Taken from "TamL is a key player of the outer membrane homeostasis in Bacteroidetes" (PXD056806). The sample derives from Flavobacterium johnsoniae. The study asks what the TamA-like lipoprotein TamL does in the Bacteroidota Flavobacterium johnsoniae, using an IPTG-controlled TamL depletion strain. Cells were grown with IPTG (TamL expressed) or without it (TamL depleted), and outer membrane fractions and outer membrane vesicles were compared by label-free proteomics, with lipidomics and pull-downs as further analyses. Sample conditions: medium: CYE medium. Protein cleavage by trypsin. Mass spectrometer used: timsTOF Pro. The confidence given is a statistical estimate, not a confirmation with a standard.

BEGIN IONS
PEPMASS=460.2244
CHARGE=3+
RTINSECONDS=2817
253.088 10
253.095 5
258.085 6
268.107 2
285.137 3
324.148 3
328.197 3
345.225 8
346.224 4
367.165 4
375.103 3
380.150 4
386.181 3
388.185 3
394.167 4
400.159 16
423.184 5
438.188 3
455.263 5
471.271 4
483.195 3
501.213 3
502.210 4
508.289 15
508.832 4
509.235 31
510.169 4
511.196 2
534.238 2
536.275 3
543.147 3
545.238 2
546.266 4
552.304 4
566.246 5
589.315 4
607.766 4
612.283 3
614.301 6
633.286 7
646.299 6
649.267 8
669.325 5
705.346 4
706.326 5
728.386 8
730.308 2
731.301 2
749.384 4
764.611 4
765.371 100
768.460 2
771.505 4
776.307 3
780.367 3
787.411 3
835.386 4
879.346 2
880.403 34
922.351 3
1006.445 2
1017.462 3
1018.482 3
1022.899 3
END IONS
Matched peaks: [(345.225, "y3"), (508.289, "y4"), (765.371, "y6"), (880.403, "y7"), (1017.462, "y8"), (509.235, "y8 2+"), (633.286, "y10 2+"), (614.301, "b5"), (328.197, "y3-NH3"), (253.095, "int. HD"), (285.137, "int. FH"), (386.181, "int. TFH"), (501.213, "int. TFHD"), (534.238, "int. PC[+57.0215]YL")]
Shortlist:
* ITFHDPC[+57.0215]YLGR (confidence 99%)
Modified residues: carbamidomethylation on C7 | Formula: C62H91N17O17S | Mass error: +1.0 ppm | Share of listed intensity explained: 52% | Backbone bonds with an ion: 6 of 10 | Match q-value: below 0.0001 | Measured neutral mass: 1377.651 Da